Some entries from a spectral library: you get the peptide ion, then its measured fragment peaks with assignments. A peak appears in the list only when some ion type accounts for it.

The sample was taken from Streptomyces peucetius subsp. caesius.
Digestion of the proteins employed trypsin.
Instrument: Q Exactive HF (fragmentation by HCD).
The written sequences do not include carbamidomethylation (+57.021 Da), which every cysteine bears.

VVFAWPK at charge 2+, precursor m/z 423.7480
peak_mz 70.066; int 14.79; ann imm P
peak_mz 72.081; int 100.00; ann imm V
peak_mz 84.081; int 5.03; ann imm K-NH3
peak_mz 101.108; int 1.76; ann imm K
peak_mz 120.081; int 16.93; ann imm F
peak_mz 129.103; int 8.18; ann y1-H2O+
peak_mz 130.087; int 2.38; ann y1-NH3+
peak_mz 147.113; int 8.26; ann y1+
peak_mz 159.092; int 21.95; ann imm W
peak_mz 171.149; int 80.18; ann a2+
peak_mz 191.118; int 2.66; ann FA-CO internal
peak_mz 199.144; int 16.21; ann b2+
peak_mz 219.113; int 4.53; ann FA internal
peak_mz 219.149; int 2.53; ann VF-CO internal
peak_mz 226.156; int 9.45; ann y2-H2O+
peak_mz 244.166; int 53.17; ann y2+
peak_mz 247.146; int 1.77; ann VF internal
peak_mz 284.139; int 1.30; ann WP internal
peak_mz 318.182; int 2.17; ann VFA internal
peak_mz 405.193; int 1.88; ann FAW internal
peak_mz 413.220; int 1.86; ann y3-NH3+
peak_mz 430.246; int 10.17; ann y3+
peak_mz 501.281; int 5.50; ann y4+
peak_mz 648.353; int 11.85; ann y5+
Match probability: 0.99

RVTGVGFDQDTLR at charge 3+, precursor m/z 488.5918
peak_mz 101.071; int 5.17; ann imm Q
peak_mz 112.087; int 6.28; ann imm R-NH3
peak_mz 120.081; int 100.00; ann b2-NH3++
peak_mz 158.093; int 11.07; ann y1-NH3+
peak_mz 175.119; int 59.65; ann y1+
peak_mz 177.103; int 21.93; ann GF-CO internal
peak_mz 187.144; int 6.20; ann TL-CO internal
peak_mz 201.123; int 9.60; ann VT internal
peak_mz 205.097; int 7.80; ann GF internal
peak_mz 215.140; int 8.47; ann TL internal
peak_mz 244.093; int 4.49; ann DQ internal
peak_mz 257.161; int 9.60; ann b5++
peak_mz 271.177; int 5.84; ann y2-NH3+
peak_mz 288.202; int 7.82; ann y2+
peak_mz 307.667; int 4.92; ann y5-H2O++
peak_mz 357.216; int 7.76; ann VTGV internal
peak_mz 371.240; int 9.17; ann y3-H2O+
peak_mz 389.250; int 23.10; ann y3+
peak_mz 414.247; int 26.95; ann b4+
peak_mz 485.321; int 24.91; ann a5+
peak_mz 504.279; int 23.05; ann y4+
peak_mz 513.316; int 19.57; ann b5+
peak_mz 542.344; int 8.74; ann a6+
peak_mz 570.337; int 59.54; ann b6+
peak_mz 614.331; int 4.51; ann y5-H2O+
peak_mz 615.306; int 16.95; ann y5-NH3+
peak_mz 632.338; int 25.02; ann y5+
peak_mz 689.408; int 11.46; ann a7+
peak_mz 717.401; int 8.84; ann b7+
peak_mz 730.340; int 4.92; ann y6-NH3+
peak_mz 747.362; int 22.90; ann y6+
peak_mz 832.434; int 6.63; ann b8+
Match probability: 0.99